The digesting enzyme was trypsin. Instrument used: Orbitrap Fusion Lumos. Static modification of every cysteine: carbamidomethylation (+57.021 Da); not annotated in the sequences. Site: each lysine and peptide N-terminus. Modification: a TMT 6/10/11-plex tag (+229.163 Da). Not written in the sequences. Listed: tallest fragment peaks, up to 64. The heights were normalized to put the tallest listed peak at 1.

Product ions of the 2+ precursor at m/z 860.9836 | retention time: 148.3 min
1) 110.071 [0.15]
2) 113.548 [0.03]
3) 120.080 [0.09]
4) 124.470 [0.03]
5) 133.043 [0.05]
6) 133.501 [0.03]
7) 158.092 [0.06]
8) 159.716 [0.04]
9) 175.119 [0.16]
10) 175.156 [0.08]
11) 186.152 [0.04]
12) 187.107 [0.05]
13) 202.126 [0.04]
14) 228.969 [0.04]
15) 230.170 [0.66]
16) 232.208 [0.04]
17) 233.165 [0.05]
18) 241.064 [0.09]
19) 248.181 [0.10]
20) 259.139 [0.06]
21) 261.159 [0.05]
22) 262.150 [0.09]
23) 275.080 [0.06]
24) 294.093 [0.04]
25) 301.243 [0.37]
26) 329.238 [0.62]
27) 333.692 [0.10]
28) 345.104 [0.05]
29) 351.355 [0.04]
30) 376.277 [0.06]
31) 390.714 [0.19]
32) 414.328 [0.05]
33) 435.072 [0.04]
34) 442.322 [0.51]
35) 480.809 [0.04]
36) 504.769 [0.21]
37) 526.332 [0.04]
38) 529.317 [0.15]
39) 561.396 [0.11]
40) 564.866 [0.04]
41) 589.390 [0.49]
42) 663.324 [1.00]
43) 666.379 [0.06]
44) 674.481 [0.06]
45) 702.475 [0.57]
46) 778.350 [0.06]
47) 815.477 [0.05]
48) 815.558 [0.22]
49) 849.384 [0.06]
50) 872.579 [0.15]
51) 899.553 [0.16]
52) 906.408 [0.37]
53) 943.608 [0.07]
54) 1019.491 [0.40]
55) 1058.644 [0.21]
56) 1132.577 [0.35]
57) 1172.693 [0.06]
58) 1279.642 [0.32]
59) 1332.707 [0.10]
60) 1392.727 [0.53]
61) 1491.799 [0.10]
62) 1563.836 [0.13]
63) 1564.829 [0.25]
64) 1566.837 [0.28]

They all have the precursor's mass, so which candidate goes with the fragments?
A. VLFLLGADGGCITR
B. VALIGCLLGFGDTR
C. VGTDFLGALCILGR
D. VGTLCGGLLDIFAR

A. b and y ions that find a matching peak: 19 for A, 3 for B, 3 for C and 3 for D.

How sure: firm
Ion assignments:
Imm-F 120.080
Imm-C(cam) 133.043
y1-NH3 158.092
y1 175.119
cleaved tag 230.170
LF-CO internal 233.165
y2-NH3 259.139
LF internal 261.159
GGC internal 275.080
a1 301.243
b1 329.238
a2 414.328
b2 442.322
a3 561.396
b3 589.390
y6 663.324
a4 674.481
b4 702.475
y7 778.350
b5 815.558
y8 849.384
b6 872.579
y9 906.408
b7 943.608
y10 1019.491
b8 1058.644
y11 1132.577
b10 1172.693
y12 1279.642
b11 1332.707
y13 1392.727